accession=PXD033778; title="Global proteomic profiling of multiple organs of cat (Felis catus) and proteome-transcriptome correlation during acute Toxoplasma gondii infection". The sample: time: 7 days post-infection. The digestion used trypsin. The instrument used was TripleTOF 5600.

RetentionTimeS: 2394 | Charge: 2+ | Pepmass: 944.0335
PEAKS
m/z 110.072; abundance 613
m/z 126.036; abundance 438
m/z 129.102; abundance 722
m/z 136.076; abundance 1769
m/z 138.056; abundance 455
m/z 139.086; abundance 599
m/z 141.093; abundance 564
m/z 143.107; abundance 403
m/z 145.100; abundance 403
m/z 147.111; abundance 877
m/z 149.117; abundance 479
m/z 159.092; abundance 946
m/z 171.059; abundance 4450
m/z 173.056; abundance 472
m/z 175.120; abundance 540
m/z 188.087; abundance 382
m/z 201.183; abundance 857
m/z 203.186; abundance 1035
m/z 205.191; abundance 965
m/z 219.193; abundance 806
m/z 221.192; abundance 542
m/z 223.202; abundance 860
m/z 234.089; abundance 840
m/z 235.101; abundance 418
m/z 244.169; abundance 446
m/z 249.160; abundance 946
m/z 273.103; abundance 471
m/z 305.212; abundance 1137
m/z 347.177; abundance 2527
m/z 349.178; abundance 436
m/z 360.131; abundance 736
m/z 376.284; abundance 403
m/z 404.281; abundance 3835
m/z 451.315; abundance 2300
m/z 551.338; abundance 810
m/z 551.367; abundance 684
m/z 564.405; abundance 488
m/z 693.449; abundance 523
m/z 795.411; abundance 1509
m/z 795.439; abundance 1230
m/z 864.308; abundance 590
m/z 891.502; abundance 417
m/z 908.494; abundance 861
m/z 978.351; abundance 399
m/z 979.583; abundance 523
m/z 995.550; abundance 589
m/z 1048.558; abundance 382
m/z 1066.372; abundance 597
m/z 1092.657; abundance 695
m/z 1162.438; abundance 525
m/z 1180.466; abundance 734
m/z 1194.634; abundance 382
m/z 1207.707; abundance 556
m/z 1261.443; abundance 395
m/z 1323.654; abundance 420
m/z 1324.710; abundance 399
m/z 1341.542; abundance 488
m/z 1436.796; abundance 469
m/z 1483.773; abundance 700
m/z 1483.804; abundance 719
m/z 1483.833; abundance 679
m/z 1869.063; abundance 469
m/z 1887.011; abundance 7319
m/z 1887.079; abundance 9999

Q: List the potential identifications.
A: (itraq8)-VFEDLSAQELK(itraq8)
How sure: high, 99%
Alternative assignments: -

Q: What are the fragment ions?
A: 305.21 = tag ion, 376.28 = a1, 404.28 = b1, 451.32 = y1, 564.41 = y2, 693.45 = y3, 795.41 = b4, 908.49 = b5, 979.58 = y6, 995.55 = b6, 1048.56 = b7-H2O, 1092.66 = y7, 1194.63 = b8, 1207.71 = y8, 1323.65 = b9, 1483.80 = y10, 1887.08 = prec